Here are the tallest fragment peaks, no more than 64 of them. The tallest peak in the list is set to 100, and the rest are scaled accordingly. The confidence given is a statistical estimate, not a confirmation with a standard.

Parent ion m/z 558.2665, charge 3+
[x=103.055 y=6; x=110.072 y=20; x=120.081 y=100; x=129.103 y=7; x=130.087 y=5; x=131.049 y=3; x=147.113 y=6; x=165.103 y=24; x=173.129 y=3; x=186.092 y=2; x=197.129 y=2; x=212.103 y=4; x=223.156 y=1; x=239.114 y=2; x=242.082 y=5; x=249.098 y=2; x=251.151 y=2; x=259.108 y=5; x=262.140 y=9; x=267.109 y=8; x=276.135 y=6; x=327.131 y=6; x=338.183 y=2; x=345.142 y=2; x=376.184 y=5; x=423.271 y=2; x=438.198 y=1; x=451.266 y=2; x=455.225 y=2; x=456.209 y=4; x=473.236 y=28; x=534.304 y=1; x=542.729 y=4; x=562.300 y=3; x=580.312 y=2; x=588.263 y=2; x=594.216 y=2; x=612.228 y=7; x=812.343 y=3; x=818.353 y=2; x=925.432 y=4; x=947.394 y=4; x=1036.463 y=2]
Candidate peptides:
#1 FQLSIHETEDPNDK (0.99)
Modified residues: none; Monoisotopic mass: 1671.7740 Da; Mass error: +2.2 ppm; Matched intensity: 76%; Bond coverage: 9 of 13; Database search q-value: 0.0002; From protein: Potassium-transporting ATPase alpha chain 2 (Atp12a, Q9Z1W8); Protein positions: 499-512; Organism: Mus musculus; Residues the ladder does not order: F1-Q2, L3-I5, T8-E9
Fragment matches:
m/z 110.072: imm. H
m/z 120.081: imm. F
m/z 129.103: y1-H2O
m/z 130.087: y1-NH3
m/z 147.113: y1
m/z 212.103: int PN
m/z 223.156: int IH-CO
m/z 239.114: int HE-CO
m/z 249.098: int HE-H2O
m/z 251.151: int IH
m/z 259.108: b2-NH3
m/z 262.140: y2
m/z 267.109: int HE
m/z 276.135: b2
m/z 327.131: int DPN
m/z 338.183: int SIH
m/z 376.184: y3
m/z 451.266: int LSIH
m/z 455.225: y4-H2O
m/z 456.209: y4-NH3
m/z 473.236: y4
m/z 542.729: y9++
m/z 588.263: y5
m/z 818.353: y7
m/z 947.394: y8

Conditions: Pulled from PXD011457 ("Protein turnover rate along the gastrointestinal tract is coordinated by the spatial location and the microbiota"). The sample under study is from Mus musculus. Sample conditions: treatment: germ-free. The proteins underwent trypsin digestion. Fragmentation method: HCD.